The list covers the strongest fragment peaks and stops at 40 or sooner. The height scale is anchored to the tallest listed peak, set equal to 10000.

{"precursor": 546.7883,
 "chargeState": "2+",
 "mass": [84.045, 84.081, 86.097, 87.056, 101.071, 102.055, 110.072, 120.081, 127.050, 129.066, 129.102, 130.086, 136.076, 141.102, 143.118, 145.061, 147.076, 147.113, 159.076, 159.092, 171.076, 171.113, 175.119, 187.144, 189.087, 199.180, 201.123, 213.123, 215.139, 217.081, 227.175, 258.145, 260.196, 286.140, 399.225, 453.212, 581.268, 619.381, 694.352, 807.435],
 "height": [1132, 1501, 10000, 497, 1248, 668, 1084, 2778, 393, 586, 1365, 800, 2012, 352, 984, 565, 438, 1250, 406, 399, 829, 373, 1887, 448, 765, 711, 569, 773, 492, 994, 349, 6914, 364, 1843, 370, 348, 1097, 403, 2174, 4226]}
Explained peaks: immonium Q-NH3 84.045; immonium L/I 86.097; immonium Q 101.071; immonium Y 136.076; a1 145.061; y1 175.119; IL-CO internal 199.180; IL internal 227.175; a2 258.145; b2 286.140; b3 399.225; y3 453.212; y4 581.268; y5 694.352; y6 807.435
Suggested sequence: [Carbamidomethyl]-DILIQYDR
Chance of being right: 0.50
Other possibilities: D[Carbamidomethyl]ILIQYDR (0.20); other (0.30)

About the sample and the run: The material is from Mus musculus. Sample details: strain: NOD; material: pancreatic islets. The sample was digested using trypsin. What were the spectra measured on? timsTOF. The software merged each recognised isotope cluster into one peak at charge 1.